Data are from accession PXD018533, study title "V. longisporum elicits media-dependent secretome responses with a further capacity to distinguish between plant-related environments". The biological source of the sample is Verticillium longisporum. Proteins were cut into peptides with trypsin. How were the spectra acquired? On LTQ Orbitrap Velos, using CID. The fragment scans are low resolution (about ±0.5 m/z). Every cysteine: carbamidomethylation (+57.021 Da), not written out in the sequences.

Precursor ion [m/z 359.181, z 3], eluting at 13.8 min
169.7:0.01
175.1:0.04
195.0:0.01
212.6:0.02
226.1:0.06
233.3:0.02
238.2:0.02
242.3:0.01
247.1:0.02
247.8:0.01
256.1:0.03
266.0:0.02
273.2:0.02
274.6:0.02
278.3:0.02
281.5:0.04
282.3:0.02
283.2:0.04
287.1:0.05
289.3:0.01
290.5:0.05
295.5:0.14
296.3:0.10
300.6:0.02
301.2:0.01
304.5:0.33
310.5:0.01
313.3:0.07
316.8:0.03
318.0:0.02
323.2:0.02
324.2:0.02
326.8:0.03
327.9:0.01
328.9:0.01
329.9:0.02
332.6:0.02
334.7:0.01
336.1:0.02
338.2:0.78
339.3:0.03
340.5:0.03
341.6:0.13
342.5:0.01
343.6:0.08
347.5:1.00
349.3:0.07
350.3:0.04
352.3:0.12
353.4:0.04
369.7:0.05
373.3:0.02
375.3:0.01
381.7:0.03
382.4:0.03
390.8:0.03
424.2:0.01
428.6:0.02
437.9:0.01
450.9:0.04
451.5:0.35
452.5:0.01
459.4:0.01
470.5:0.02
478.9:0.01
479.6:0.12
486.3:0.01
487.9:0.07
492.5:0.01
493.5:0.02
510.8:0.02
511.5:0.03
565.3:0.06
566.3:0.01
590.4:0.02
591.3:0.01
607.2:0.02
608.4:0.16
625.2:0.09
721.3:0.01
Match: TGHQSNLYR
Confidence: near certain
Modified residues: none
Monoisotopic mass: 1074.5207 Da
Backbone bonds with an ion: 7 of 8
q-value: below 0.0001
Precursor neutral mass: 1074.521 Da
Stretches of unproven order: G2-H3
Assigned peaks: y1 at 175.1, y2 at 338.2, y4 at 565.3, y4^2 at 283.2, y5^2 at 326.8, y6^2 at 390.8, y8^2 at 487.9, b6 at 625.2, b6^2 at 313.3, b7^2 at 369.7, b8^2 at 451.5, b6-18 at 607.2, b6-17 at 608.4, y4 M+1 at 566.3